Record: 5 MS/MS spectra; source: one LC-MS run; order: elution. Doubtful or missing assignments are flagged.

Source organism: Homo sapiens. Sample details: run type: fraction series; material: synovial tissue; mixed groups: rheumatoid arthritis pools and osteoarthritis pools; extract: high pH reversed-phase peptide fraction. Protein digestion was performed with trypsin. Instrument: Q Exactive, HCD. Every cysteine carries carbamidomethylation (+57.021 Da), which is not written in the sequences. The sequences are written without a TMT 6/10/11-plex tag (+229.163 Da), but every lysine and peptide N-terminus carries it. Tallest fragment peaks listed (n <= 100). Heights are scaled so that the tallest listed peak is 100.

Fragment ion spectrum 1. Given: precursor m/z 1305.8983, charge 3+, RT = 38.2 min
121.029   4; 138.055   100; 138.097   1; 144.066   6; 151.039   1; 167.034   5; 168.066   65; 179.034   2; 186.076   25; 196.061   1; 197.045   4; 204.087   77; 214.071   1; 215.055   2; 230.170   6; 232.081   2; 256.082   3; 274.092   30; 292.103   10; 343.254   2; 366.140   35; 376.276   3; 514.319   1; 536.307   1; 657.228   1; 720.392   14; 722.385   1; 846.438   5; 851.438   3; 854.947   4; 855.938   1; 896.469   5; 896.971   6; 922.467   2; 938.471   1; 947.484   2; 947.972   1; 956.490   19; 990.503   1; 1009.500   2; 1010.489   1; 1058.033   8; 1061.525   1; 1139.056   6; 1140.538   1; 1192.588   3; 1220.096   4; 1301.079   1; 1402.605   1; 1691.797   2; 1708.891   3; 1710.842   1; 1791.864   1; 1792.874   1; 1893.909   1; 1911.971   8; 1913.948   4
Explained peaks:
376.276	y_1 +K
536.307	y_2 +C
720.392	y_4 +PS
851.438	y_5 +M
922.467	y_6 +A
1009.500	y_7 +S
343.254	b_1 +L
514.319	b_3 +GN
138.055	HexNAc fragment
144.066	HexNAc fragment
168.066	HexNAc-2H2O
186.076	HexNAc-H2O
204.087	HexNAc
274.092	NeuAc-H2O
292.103	NeuAc
366.140	HexHexNAc
657.228	HexHexNAcNeuAc
854.947	Y0²⁺
956.490	Y1²⁺
1058.033	Y2²⁺
1139.056	Y3²⁺
1708.891	Y0
1911.971	Y1
230.170	cleaved tag
Likeliest peptide: LGN[+2204.7724]WSAMPSCK via the M+2 peak (probable, 90%)

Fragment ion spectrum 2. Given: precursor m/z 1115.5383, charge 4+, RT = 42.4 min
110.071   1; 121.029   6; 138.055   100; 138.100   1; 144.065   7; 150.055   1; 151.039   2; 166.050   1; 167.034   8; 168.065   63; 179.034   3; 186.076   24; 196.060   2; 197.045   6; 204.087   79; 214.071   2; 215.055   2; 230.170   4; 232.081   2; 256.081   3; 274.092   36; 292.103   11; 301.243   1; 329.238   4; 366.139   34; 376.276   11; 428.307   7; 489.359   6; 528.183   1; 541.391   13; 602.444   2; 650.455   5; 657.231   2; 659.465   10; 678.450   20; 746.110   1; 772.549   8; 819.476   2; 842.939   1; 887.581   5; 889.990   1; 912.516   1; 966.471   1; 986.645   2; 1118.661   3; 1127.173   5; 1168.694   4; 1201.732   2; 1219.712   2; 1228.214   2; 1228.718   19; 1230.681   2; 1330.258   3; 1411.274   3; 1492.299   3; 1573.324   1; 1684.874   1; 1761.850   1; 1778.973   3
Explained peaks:
376.276	y_1 +K
489.359	y_2 +I
602.444	y_3 +L
659.465	y_4 +G
772.549	y_5 +I
887.581	y_6 +D
986.645	y_7 +V
1201.732	y_9 +SQ
329.238	b_1 +V
428.307	b_2 +V
541.391	b_3 +L
678.450	b_4 +H
301.243	a_1
650.455	a_4
138.055	HexNAc fragment
144.065	HexNAc fragment
168.065	HexNAc-2H2O
186.076	HexNAc-H2O
204.087	HexNAc
274.092	NeuAc-H2O
292.103	NeuAc
366.139	HexHexNAc
657.231	HexHexNAcNeuAc
819.476	Y1³⁺
1127.173	Y0²⁺
1228.718	Y1²⁺
1330.258	Y2²⁺
1411.274	Y3²⁺
1492.299	Y4²⁺
1573.324	Y5²⁺
110.071	H immonium
230.170	cleaved tag
Likeliest peptide: VVLHPN[+2204.7724]YSQVDIGLIK via the M+1 peak (probable, 90%)

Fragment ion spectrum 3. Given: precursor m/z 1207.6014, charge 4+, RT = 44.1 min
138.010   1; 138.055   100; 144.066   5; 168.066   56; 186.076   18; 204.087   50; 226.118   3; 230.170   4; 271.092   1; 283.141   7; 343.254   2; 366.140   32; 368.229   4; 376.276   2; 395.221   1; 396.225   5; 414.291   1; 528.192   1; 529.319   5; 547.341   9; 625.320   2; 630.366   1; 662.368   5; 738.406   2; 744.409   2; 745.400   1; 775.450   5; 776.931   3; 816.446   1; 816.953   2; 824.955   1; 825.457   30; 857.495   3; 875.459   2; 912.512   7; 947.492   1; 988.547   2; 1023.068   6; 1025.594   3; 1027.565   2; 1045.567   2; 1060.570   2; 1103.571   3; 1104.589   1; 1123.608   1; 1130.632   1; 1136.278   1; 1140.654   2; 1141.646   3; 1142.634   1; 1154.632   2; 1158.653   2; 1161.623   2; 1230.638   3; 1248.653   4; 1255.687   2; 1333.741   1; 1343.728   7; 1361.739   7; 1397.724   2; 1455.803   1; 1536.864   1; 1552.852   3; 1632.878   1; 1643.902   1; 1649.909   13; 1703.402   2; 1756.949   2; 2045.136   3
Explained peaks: nothing assigned
Likeliest peptide: no confident match

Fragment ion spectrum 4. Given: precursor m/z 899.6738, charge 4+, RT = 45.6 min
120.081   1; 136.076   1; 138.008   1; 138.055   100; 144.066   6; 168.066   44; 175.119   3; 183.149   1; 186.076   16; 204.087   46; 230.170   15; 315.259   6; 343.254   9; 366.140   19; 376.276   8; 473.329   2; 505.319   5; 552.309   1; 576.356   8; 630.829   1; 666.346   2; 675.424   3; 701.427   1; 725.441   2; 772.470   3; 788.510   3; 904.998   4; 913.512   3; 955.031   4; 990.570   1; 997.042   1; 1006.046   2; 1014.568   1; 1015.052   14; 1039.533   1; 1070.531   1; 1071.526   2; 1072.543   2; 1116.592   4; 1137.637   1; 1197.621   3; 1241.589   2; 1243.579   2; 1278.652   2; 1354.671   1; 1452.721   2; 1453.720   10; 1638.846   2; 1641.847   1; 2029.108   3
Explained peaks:
376.276	y_1 +K
505.319	y_2 +E
576.356	y_3 +A
675.424	y_4 +V
788.510	y_5 +L
990.570	y_7 +SD
1137.637	y_8 +F
138.055	HexNAc fragment
144.066	HexNAc fragment
168.066	HexNAc-2H2O
186.076	HexNAc-H2O
204.087	HexNAc
366.140	HexHexNAc
913.512	Y0²⁺
1015.052	Y1²⁺
1116.592	Y2²⁺
1197.621	Y3²⁺
1278.652	Y4²⁺
2029.108	Y1
120.081	F immonium
230.170	cleaved tag
Likeliest peptide: NMTLFSDLVAEK carrying about 1769 Da of N-glycan of unsettled composition, taking the precursor as the M+1 isotope peak (probable, 90%)

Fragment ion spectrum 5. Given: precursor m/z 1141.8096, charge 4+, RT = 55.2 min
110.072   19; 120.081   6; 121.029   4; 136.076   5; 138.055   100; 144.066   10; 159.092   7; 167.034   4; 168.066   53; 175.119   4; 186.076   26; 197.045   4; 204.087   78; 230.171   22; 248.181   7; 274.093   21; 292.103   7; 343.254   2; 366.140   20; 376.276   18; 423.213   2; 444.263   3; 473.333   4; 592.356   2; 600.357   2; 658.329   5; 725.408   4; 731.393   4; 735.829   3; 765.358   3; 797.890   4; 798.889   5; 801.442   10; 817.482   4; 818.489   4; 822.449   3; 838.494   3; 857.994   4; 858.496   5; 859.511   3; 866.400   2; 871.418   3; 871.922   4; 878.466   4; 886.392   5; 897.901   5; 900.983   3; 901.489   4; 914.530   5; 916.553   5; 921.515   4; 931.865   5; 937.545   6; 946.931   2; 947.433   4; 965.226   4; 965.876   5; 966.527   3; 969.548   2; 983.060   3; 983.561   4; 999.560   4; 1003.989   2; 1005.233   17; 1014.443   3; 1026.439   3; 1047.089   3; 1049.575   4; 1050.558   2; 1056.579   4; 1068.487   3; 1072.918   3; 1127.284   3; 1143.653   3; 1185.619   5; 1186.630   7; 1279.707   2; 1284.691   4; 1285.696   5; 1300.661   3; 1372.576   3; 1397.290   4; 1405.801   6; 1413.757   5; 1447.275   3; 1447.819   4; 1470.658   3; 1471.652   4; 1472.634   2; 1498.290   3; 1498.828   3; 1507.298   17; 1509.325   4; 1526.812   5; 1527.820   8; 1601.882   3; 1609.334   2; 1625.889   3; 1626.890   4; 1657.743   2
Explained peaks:
376.276	y_1 +K
444.263	b_2 +VD
916.553	b_4 +KD
1601.882	b_10
801.442	b_10²⁺
857.994	b_11²⁺ +I
914.530	b_12²⁺ +L
983.060	b_13²⁺ +H
1047.089	b_14²⁺ +Q
966.527	y_6-NH3
138.055	HexNAc fragment
144.066	HexNAc fragment
168.066	HexNAc-2H2O
186.076	HexNAc-H2O
204.087	HexNAc
274.093	NeuAc-H2O
292.103	NeuAc
366.140	HexHexNAc
937.545	Y0³⁺
1005.233	Y1³⁺
1072.918	Y2³⁺
1405.801	Y0²⁺
110.072	H immonium
230.171	cleaved tag
858.496	b_11²⁺ M+1
983.561	b_13²⁺ M+1
Likeliest peptide: VDKDLQSLEDILHQVEN[+1751.6242]K via the M+2 peak (probable, 90%)